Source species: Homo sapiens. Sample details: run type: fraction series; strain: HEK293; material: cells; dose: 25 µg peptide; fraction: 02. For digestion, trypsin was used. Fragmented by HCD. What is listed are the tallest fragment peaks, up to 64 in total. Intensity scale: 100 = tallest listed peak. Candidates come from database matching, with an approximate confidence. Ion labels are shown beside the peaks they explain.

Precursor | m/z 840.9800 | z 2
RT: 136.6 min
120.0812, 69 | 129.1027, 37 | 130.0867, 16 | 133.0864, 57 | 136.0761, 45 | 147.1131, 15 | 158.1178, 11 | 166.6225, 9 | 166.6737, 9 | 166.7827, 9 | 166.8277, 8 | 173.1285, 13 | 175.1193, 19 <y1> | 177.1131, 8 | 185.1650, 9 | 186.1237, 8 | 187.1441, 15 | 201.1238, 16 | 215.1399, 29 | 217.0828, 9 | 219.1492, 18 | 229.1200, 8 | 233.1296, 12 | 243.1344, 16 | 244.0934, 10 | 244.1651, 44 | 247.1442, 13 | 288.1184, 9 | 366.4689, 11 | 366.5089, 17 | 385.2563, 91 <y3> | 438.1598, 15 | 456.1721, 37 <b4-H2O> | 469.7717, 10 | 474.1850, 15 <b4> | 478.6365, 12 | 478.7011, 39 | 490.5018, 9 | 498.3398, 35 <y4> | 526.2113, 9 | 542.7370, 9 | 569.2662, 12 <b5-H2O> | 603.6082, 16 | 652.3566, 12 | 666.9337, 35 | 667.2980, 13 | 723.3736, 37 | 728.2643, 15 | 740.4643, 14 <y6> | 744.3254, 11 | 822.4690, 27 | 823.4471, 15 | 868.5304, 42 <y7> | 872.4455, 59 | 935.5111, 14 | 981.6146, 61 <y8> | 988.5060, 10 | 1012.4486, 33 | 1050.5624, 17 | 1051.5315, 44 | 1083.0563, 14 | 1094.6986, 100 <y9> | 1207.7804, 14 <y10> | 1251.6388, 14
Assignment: EENTIILQQ[Deamidated]LLPLR [0.95] or EENTIILQ[Deamidated]QLLPLR [0.05]
These differ only in where the modification sits.
Mods: deamidation on Q9 | Monoisotopic mass: 1679.9458 Da | From protein: Neurolysin, mitochondrial (NLN, Q9BYT8)